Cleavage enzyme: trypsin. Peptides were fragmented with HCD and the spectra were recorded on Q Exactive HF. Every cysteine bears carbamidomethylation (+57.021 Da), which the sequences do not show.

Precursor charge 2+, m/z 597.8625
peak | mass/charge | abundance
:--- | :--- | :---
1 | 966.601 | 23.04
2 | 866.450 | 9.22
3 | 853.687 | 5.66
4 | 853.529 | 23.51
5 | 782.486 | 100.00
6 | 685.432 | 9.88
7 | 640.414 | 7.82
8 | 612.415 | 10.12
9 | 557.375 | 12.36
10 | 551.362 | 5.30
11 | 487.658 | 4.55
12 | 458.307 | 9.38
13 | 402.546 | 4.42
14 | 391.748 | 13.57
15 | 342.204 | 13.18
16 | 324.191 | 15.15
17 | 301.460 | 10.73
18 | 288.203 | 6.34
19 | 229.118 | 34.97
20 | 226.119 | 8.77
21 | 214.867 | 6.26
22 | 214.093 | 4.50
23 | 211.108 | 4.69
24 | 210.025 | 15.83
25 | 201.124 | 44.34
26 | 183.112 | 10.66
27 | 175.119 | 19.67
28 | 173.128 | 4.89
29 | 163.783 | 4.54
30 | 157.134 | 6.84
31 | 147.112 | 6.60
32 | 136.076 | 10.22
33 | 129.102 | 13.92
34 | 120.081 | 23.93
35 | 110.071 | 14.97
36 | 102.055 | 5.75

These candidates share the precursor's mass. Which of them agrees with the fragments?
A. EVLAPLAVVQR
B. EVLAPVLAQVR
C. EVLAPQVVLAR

Option C, EVLAPQVVLAR. The number of matched b and y ions is 8 for A, 8 for B and 10 for C.

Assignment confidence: 99%
Fragment assignments: 782.486 [y7], 201.124 [a2], 229.118 [b2], 853.529 [y8], 966.601 [y9], 175.119 [y1], 324.191 [b3-H2O], 391.748 [y7^2], 342.204 [b3], 557.375 [y5], 685.432 [y6], 458.307 [y4], 226.119 [int(PQ)], 102.055 [a1], 211.108 [b2-H2O]